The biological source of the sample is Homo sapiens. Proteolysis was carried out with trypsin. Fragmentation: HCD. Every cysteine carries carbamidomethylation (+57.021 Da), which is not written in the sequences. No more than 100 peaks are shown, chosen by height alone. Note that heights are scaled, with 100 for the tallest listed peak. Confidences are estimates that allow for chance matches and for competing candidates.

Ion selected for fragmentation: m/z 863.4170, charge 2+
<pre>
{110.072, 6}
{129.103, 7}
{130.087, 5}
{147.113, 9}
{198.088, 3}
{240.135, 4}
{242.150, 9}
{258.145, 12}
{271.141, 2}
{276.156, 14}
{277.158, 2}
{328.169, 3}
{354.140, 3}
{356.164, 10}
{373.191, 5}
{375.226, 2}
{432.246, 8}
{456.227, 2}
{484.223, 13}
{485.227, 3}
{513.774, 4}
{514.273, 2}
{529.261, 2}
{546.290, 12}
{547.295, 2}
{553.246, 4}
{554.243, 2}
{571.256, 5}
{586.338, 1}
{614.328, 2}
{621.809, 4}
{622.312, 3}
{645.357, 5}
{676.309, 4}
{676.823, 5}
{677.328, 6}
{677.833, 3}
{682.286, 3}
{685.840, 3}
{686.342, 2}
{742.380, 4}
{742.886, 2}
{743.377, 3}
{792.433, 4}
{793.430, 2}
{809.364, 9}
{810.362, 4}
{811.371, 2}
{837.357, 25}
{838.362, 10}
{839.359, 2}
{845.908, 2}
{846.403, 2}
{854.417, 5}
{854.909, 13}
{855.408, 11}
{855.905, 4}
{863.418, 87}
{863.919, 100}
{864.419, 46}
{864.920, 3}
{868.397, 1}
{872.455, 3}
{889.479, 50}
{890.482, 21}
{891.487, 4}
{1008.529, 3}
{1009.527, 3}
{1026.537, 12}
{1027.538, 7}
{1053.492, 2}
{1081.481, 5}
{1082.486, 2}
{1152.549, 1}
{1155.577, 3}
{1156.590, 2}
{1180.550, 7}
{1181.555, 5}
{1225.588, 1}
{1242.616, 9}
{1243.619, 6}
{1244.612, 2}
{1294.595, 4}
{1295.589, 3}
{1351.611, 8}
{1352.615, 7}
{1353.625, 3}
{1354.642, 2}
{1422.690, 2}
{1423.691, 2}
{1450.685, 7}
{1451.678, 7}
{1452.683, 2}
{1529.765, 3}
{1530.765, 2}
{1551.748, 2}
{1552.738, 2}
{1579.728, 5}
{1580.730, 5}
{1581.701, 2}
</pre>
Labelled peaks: 147.113 y1+, 276.156 y2+, 375.226 y3+, 432.246 y4+, 546.290 y5+, 645.357 y6+, 792.433 y7+, 889.479 y8+, 1026.537 y9+, 513.774 y9++, 1155.577 y10+, 1242.616 y11+, 621.809 y11++, 685.840 y12++, 742.380 y13++, 356.164 b3+, 484.223 b4+, 571.256 b5+, 837.357 b7+, 1081.481 b9+, 1180.550 b10+, 1294.595 b11+, 1351.611 b12+, 676.309 b12++, 1450.685 b13+, 1579.728 b14+, 129.103 y1-H2O+, 130.087 y1-NH3+, 258.145 y2-H2O+, 529.261 y5-NH3+, 872.455 y8-NH3+, 1008.529 y9-H2O+, 1225.588 y11-NH3+, 677.328 y12-NH3++, 553.246 b5-H2O+, 682.286 b6-H2O+, 328.169 a3+, 456.227 a4+, 809.364 a7+, 1053.492 a9+, 1152.549 a10+, 1422.690 a13+, 854.417 p-H2O++, 854.909 p-NH3++, 863.418 p++, 242.150 internal-LQ, 271.141 internal-VNG, 354.140 internal-SEH, 373.191 internal-MLQ, 614.328 internal-PFVNGV, 110.072 immonium H, 277.158 y2+ isotope, 485.227 b4+ isotope, 514.273 y9++ isotope, 547.295 y5+ isotope, 622.312 y11++ isotope, 677.833 y12-NH3++ isotope, 686.342 y12++ isotope, 742.886 y13++ isotope, 793.430 y7+ isotope, 810.362 a7+ isotope, 811.371 a7+ 2nd isotope, 838.362 b7+ isotope, 839.359 b7+ 2nd isotope, 855.408 p-NH3++ isotope, 855.905 p-NH3++ 2nd isotope, 863.919 p++ isotope, 864.419 p++ 2nd isotope, 864.920 p++ 3rd isotope, 890.482 y8+ isotope, 891.487 y8+ 2nd isotope, 1009.527 y9-H2O+ isotope, 1027.538 y9+ isotope, 1082.486 b9+ isotope, 1156.590 y10+ isotope, 1181.555 b10+ isotope, 1243.619 y11+ isotope, 1244.612 y11+ 2nd isotope, 1295.589 b11+ isotope, 1352.615 b12+ isotope, 1353.625 b12+ 2nd isotope, 1423.691 a13+ isotope, 1451.678 b13+ isotope, 1452.683 b13+ 2nd isotope, 1580.730 b14+ isotope
Sequence: (pyro)-QMLQSEHPFVNGVEK, probability 99%
PTMs: cyclisation to pyroglutamate on the N-terminus; Error: +0.1 ppm; Explained intensity: 95%; Backbone bonds with an ion: 13 of 14; Organism: Homo sapiens; Neutral mass: 1724.819 Da; Stretches of unproven order: Q1-M2